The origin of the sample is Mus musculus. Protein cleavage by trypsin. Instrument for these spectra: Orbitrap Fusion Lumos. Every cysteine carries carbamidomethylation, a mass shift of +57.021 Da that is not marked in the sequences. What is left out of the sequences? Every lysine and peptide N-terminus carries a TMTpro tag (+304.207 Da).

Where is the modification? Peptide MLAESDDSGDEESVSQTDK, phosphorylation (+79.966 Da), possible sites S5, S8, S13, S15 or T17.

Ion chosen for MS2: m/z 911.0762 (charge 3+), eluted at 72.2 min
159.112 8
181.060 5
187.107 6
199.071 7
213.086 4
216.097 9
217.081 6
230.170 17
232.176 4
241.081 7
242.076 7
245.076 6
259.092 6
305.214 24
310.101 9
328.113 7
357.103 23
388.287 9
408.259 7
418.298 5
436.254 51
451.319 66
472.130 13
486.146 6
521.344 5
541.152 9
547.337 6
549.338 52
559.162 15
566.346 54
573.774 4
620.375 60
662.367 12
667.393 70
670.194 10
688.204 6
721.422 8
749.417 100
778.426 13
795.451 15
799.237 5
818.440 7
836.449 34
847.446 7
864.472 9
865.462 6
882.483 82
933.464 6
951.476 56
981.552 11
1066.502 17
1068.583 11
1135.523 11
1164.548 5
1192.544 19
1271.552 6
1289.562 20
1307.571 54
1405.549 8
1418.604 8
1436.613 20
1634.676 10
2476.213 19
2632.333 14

The ion evidence from b5 at 836.449, b6 at 951.476 and b7 at 1066.502 matches a modified S8 and not a modification on S5. The observation of y7 at 1068.583 and b10 at 1405.549 is consistent with S8 and inconsistent with S13. With the modification on S8 there is a fit to y5 at 882.483, y6 at 981.552 and y7 at 1068.583; with it on S15 there is not. So it is S8: MLAESDDS(ph)GDEESVSQTDK.

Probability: 0.99
Peak assignments: {"int(SV-CO)": 159.112, "int(SV)": 187.107, "int(ES-H2O)": 199.071, "int(SQ)": 216.097, "int(ES)": 217.081, "int(EE-H2O)": 241.081, "int(DE)": 245.076, "int(EE)": 259.092, "intact tag": 305.214, "a1": 408.259, "b1": 436.254, "y1": 451.319, "a2": 521.344, "b2": 549.338, "y2": 566.346, "b3": 620.375, "y3": 667.393, "a4": 721.422, "b4": 749.417, "y4-NH3": 778.426, "y4": 795.451, "b5-H2O": 818.440, "b5": 836.449, "y5-H2O": 864.472, "y5-NH3": 865.462, "y5": 882.483, "b6-H2O": 933.464, "b6": 951.476, "y6": 981.552, "b7": 1066.502, "y7": 1068.583, "b8-H3PO4": 1135.523, "b9-H3PO4": 1192.544, "b10-H3PO4": 1307.571, "b10": 1405.549, "b11-H3PO4": 1436.613}